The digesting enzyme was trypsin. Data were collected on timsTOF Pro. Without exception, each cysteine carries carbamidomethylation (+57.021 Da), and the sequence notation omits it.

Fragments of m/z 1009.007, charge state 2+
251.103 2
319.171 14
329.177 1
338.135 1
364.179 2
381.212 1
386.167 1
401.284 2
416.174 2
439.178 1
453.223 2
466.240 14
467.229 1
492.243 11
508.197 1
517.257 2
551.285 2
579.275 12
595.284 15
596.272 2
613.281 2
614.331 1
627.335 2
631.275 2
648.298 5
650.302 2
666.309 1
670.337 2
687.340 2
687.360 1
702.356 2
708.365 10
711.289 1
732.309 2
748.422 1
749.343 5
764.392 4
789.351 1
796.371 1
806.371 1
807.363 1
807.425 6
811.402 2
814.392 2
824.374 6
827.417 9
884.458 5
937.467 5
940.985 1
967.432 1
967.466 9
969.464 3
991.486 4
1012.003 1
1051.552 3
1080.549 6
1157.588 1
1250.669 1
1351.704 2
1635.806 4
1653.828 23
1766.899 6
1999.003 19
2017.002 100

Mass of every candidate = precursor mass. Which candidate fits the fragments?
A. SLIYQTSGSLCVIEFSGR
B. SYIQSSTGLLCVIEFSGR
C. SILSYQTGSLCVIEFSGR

The answer is B. Matched b and y fragment ions: 8 for A, 19 for B and 8 for C.

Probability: 99%
Interpreted peaks:
319.171,y3
466.240,y4
595.284,y5
708.365,y6
807.425,y7
967.466,y8
1080.549,y9
1250.669,y11
1351.704,y12
1653.828,y15
827.417,y15 2+
1766.899,y16
251.103,b2
364.179,b3
492.243,b4
579.275,b5
666.309,b6
824.374,b8
937.467,b9
1635.806,y15-H2O
648.298,b6-H2O
749.343,b7-H2O
806.371,b8-H2O
807.363,b8-NH3
551.285,a5
2017.002,precursor